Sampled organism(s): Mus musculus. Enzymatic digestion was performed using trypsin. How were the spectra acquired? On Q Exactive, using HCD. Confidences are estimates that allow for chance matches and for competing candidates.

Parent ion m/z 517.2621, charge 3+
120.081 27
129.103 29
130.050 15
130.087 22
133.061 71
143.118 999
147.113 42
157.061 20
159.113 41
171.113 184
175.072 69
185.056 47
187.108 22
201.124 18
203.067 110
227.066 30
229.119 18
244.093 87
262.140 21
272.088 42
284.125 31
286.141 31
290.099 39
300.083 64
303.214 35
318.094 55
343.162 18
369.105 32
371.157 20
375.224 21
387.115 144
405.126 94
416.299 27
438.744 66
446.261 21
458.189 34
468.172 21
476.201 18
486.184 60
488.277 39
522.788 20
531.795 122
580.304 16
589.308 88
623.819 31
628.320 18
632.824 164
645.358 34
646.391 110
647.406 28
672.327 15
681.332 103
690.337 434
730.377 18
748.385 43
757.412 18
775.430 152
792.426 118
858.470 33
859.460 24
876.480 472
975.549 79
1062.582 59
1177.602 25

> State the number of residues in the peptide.
Peptide length = 14 residues.

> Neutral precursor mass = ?
Taking the proton mass 1.00728 off the m/z and then multiplying by 3 gives 1548.764 Da.

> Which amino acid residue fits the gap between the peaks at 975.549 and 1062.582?
It works out to 87.033, which fits serine (S) (residue mass 87.032).

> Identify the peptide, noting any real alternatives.
1. GLN[+0.9840]SDSVTEETLRK (prob. 99%)

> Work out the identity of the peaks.
129.103 y1-H2O | 130.087 y1-NH3 | 143.118 a2 | 147.113 y1 | 159.113 int(SV-CO) | 171.113 b2 | 175.072 int(N[+0.9840]S-CO) | 185.056 int(N[+0.9840]S-H2O) | 187.108 int(SV) | 201.124 int(VT) | 203.067 int(N[+0.9840]S) | 229.119 int(LN[+0.9840]) | 272.088 int(SDS-H2O) | 286.141 b3 | 290.099 int(SDS) | 300.083 int(N[+0.9840]SD-H2O) | 303.214 y2 | 318.094 int(N[+0.9840]SD) | 405.126 int(N[+0.9840]SDS) | 416.299 y3 | 438.744 y7++ | 488.277 y8++ | 522.788 y9-H2O++ | 531.795 y9++ | 580.304 y10-H2O++ | 589.308 y10++ | 623.819 y11-H2O++ | 632.824 y11++ | 646.391 y5 | 681.332 y12-H2O++ | 690.337 y12++ | 775.430 y6 | 858.470 y7-H2O | 859.460 y7-NH3 | 876.480 y7 | 975.549 y8 | 1062.582 y9 | 1177.602 y10

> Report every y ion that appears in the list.
y1, y2, y3, y5, y6, y7, y8, y9, y10, y11 and y12.

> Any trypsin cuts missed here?
Cleavage did not occur after R13; the total is 1.

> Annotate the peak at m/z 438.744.
It is y7++ at m/z 438.744: the last 7 residues (TEETLRK), charge 2+.